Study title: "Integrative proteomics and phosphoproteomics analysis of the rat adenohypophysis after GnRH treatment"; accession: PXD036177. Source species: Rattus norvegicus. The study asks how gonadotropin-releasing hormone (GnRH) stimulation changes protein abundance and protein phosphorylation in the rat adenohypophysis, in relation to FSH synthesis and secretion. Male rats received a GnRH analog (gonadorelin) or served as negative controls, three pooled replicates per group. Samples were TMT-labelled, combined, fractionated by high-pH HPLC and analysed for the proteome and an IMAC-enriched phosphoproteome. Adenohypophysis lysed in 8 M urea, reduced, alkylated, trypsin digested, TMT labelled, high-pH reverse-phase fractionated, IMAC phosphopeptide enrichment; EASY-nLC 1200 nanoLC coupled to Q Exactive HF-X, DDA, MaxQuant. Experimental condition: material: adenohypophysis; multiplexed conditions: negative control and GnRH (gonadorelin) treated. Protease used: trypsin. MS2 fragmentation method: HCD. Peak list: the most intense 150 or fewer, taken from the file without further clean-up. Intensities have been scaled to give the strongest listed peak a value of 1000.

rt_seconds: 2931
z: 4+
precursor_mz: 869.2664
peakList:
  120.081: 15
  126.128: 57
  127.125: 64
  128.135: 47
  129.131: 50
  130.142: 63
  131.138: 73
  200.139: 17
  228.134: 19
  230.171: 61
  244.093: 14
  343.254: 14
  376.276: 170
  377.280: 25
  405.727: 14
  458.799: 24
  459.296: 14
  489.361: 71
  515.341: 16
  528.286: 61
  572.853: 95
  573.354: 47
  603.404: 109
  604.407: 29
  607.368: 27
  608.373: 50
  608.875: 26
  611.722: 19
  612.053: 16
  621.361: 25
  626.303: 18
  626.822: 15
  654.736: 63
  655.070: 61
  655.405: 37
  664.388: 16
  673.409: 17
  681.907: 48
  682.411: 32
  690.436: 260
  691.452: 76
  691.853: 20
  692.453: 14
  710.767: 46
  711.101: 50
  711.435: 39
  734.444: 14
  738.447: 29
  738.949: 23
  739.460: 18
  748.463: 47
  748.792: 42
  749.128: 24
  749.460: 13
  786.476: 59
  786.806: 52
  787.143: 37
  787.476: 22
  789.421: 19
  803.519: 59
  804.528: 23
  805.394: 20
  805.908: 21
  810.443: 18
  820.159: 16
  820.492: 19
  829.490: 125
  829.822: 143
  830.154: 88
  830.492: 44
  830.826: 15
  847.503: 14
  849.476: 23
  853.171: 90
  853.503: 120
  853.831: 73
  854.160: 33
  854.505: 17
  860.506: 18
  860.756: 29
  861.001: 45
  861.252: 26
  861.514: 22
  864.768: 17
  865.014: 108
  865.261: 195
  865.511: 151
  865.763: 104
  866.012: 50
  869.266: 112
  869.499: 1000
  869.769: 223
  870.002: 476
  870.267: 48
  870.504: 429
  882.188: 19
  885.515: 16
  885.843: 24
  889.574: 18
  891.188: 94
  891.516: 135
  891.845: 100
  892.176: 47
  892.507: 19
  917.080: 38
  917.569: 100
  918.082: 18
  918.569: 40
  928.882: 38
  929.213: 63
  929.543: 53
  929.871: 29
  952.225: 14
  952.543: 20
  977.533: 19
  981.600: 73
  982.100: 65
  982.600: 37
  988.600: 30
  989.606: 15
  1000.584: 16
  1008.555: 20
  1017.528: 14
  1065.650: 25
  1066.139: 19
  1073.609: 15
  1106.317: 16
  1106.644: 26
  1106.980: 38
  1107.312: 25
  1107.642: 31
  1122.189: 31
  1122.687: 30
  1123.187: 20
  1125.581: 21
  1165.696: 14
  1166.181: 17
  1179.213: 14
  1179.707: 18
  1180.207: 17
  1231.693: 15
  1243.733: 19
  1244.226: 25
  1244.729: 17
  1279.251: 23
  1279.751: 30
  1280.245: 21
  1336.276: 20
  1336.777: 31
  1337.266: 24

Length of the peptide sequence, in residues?
The peptide is 23 residues long.

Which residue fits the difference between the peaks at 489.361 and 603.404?
The residue matching the gap of 114.043 is asparagine (N), residue mass 114.043.

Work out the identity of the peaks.
120.081 imm. F | 126.128 tag reporter | 127.125 tag reporter | 128.135 tag reporter | 129.131 tag reporter | 130.142 tag reporter | 131.138 tag reporter | 200.139 int LN-CO | 228.134 int LN | 230.171 cleaved tag | 244.093 int NE | 376.276 y_1 | 377.280 y_1 isotope | 458.799 b_4^2 | 459.296 b_4^2 isotope | 489.361 y_2 | 515.341 b_5^2 | 572.853 b_6^2 | 573.354 b_6^2 isotope | 603.404 y_3 | 604.407 y_3 isotope | 608.373 b_7^2 | 608.875 b_7^2 isotope | 611.722 b_10^3 | 612.053 b_10^3 isotope | 654.736 b_11^3 | 655.070 b_11^3 isotope | 655.405 b_11^3 2nd isotope | 673.409 y_4-NH3 | 681.907 b_8^2 | 682.411 b_8^2 isotope | 690.436 y_4 | 710.767 b_13^3 | 711.101 b_13^3 isotope | 711.435 b_13^3 2nd isotope | 738.447 b_9^2 | 738.949 b_9^2 isotope | 748.463 b_14^3 | 748.792 b_14^3 isotope | 749.128 b_14^3 2nd isotope | 749.460 b_14^3 3rd isotope | 786.476 b_15^3 | 786.806 b_15^3 isotope | 787.143 b_15^3 2nd isotope | 787.476 b_15^3 3rd isotope | 803.519 y_5 | 804.528 y_5 isotope | 829.490 b_16^3 | 829.822 b_16^3 isotope | 830.154 b_16^3 2nd isotope | 830.492 b_16^3 3rd isotope | 853.171 b_17^3 | 853.503 b_17^3 isotope | 853.831 b_17^3 2nd isotope | 854.160 b_17^3 3rd isotope | 864.768 prec-H2O^4 | 865.014 prec-NH3^4 | 865.261 prec-NH3^4 isotope | 865.511 prec-NH3^4 2nd isotope | 865.763 prec-NH3^4 3rd isotope | 869.266 prec^4 | 891.188 b_18^3 | 891.516 b_18^3 isotope | 891.845 b_18^3 2nd isotope | 892.176 b_18^3 3rd isotope | 917.080 b_10^2 | 917.569 y_6 | 918.569 y_6 isotope | 928.882 b_19^3 | 929.213 b_19^3 isotope | 929.543 b_19^3 2nd isotope | 929.871 b_19^3 3rd isotope | 981.600 b_11^2 | 982.100 b_11^2 isotope | 982.600 b_11^2 2nd isotope | 988.600 y_7 | 989.606 y_7 isotope | 1065.650 b_13^2 | 1122.189 b_14^2 | 1122.687 b_14^2 isotope | 1123.187 b_14^2 2nd isotope | 1179.213 b_15^2 | 1179.707 b_15^2 isotope | 1180.207 b_15^2 2nd isotope | 1231.693 y_9 | 1243.733 b_16^2 | 1244.226 b_16^2 isotope | 1244.729 b_16^2 2nd isotope | 1279.251 b_17^2 | 1279.751 b_17^2 isotope | 1280.245 b_17^2 2nd isotope | 1336.276 b_18^2 | 1336.777 b_18^2 isotope

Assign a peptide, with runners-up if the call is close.
[+229.1629]-K[+229.1629]ISELDAFLK[+229.1629]EPALNEANLSNLK[+229.1629] (99%)

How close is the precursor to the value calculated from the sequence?
Calculation gives m/z 869.2652, hence an error of +1.4 ppm.

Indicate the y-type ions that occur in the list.
y1, y2, y3, y4, y5, y6, y7 and y9.

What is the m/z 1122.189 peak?
m/z 1122.189 corresponds to b_14^2, i.e. the first 14 residues (KISELDAFLKEPAL), charge 2+.